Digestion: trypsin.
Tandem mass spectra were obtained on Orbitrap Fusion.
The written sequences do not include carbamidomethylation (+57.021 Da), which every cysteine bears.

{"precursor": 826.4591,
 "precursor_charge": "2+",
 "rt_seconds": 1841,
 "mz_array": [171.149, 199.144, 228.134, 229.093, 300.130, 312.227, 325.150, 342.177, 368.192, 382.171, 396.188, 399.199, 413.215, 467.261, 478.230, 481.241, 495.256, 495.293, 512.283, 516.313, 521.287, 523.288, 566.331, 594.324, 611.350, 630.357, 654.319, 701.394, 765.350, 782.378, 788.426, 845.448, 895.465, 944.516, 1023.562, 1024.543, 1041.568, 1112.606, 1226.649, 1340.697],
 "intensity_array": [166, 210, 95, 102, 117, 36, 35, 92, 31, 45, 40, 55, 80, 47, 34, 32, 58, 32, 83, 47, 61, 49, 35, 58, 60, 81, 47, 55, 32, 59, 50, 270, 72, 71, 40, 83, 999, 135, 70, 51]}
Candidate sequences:
* VVLNNAPVGSANQQIK, probability 99%
Modified residues: none | Chemical formula: C71H122N22O23 | Theoretical neutral mass: 1650.9053 Da | Precursor mass error: -1.0 ppm | Explained intensity: 83% | Bond coverage: 11 of 15 | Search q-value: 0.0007 | Measured neutral mass: 1650.904 Da | Order not fixed by the main ion series: Q13-K16
Fragment ions: 516.313 is y4, 630.357 is y5, 701.394 is y6, 788.426 is y7, 845.448 is y8, 944.516 is y9, 1041.568 is y10, 521.287 is y10^2, 1112.606 is y11, 1226.649 is y12, 1340.697 is y13, 199.144 is b2, 312.227 is b3, 611.350 is b6, 1023.562 is y10-18, 1024.543 is y10-17, 512.283 is y10-18^2, 523.288 is b5-17, 594.324 is b6-17, 171.149 is a2, 228.134 is LN internal, 229.093 is NN internal, 300.130 is NNA internal, 342.177 is LNN internal, 413.215 is LNNA internal